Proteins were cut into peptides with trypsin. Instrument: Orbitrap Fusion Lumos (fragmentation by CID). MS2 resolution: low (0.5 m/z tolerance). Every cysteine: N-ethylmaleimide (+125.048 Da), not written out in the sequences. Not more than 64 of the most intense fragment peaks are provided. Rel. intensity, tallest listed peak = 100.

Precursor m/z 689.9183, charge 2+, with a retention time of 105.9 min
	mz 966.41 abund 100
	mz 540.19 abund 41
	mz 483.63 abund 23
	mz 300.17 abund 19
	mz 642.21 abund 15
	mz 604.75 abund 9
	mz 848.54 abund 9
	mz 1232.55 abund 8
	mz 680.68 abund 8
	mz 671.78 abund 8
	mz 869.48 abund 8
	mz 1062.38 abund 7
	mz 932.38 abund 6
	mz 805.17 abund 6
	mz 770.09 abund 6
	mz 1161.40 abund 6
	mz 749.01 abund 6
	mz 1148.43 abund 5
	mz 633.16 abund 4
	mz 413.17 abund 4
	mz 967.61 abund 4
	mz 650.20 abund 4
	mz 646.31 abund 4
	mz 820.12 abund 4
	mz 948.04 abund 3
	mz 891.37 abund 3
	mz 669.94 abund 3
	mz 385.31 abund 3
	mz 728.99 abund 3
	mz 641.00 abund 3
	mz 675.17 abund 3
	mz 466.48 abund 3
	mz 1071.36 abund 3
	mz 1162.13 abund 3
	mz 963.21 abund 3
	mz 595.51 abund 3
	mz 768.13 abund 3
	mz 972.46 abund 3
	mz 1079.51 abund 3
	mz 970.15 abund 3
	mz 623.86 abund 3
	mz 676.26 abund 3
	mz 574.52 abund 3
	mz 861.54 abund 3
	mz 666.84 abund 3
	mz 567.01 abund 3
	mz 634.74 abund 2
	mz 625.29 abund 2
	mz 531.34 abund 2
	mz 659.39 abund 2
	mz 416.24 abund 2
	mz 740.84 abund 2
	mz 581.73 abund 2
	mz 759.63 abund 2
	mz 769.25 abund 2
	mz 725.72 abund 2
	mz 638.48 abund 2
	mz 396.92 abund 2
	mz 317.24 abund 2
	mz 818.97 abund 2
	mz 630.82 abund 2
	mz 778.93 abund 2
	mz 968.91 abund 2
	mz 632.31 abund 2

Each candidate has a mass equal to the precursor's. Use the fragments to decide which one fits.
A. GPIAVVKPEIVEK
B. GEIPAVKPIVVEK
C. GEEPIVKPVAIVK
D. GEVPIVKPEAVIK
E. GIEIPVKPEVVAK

Candidate E.

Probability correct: 99%
Annotation:
300.17 → b3 or y3-NH3
317.24 → y3
413.17 → b4
416.24 → y4
483.63 → y9++
540.19 → y10++
604.75 → y11++
625.29 → y6-NH3
642.21 → y6
680.68 → precursor-H2O++
869.48 → y8
966.41 → y9
1079.51 → y10
1161.40 → b11
1232.55 → b12